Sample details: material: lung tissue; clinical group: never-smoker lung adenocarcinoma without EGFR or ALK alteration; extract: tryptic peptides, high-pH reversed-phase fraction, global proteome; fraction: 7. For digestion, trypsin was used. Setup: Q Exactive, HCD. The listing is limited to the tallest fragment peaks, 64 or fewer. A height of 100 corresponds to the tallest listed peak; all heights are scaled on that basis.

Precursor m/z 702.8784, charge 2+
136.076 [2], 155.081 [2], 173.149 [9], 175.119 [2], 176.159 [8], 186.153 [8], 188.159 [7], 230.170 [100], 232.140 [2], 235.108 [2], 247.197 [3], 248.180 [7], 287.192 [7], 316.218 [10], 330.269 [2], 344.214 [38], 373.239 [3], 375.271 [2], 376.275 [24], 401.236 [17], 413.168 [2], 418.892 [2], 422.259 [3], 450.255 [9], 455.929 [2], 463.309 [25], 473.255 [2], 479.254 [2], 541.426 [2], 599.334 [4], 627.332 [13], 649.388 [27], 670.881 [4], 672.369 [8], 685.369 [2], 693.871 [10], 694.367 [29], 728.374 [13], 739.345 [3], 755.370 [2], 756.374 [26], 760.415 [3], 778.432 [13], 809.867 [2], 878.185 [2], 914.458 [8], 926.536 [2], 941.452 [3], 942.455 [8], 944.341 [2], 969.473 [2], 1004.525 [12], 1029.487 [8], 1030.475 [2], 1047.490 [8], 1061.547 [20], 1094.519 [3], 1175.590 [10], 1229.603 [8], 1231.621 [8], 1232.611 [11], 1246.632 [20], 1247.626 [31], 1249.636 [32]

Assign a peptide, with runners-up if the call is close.
(tmt)-NGPEQ(deam)WSK(tmt)
Estimated probability: 99%

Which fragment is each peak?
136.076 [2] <?>, 155.081 [2] <int GP>, 173.149 [9] <?>, 175.119 [2] <?>, 176.159 [8] <?>, 186.153 [8] <?>, 188.159 [7] <?>, 230.170 [100] <whole tag>, 232.140 [2] <?>, 235.108 [2] <?>, 247.197 [3] <?>, 248.180 [7] <?>, 287.192 [7] <?>, 316.218 [10] <a1>, 330.269 [2] <?>, 344.214 [38] <b1>, 373.239 [3] <a2>, 375.271 [2] <?>, 376.275 [24] <y1>, 401.236 [17] <b2>, 413.168 [2] <int GPEQ(deam)>, 418.892 [2] <?>, 422.259 [3] <?>, 450.255 [9] <?>, 455.929 [2] <?>, 463.309 [25] <y2>, 473.255 [2] <?>, 479.254 [2] <?>, 541.426 [2] <?>, 599.334 [4] <a4>, 627.332 [13] <b4>, 649.388 [27] <y3>, 670.881 [4] <?>, 672.369 [8] <?>, 685.369 [2] <?>, 693.871 [10] <parent-H2O++>, 694.367 [29] <parent-NH3++>, 728.374 [13] <a5>, 739.345 [3] <b5-NH3>, 755.370 [2] <?>, 756.374 [26] <b5>, 760.415 [3] <y4-H2O>, 778.432 [13] <y4>, 809.867 [2] <?>, 878.185 [2] <?>, 914.458 [8] <a6>, 926.536 [2] <?>, 941.452 [3] <?>, 942.455 [8] <b6>, 944.341 [2] <?>, 969.473 [2] <?>, 1004.525 [12] <y6>, 1029.487 [8] <b7>, 1030.475 [2] <?>, 1047.490 [8] <?>, 1061.547 [20] <y7>, 1094.519 [3] <?>, 1175.590 [10] <?>, 1229.603 [8] <?>, 1231.621 [8] <?>, 1232.611 [11] <?>, 1246.632 [20] <?>, 1247.626 [31] <?>, 1249.636 [32] <?>

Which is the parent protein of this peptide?
Carbonic anhydrase 1 (CA1, P00915), residues 12 to 19.

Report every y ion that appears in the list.
y1, y2, y3, y4, y6 and y7.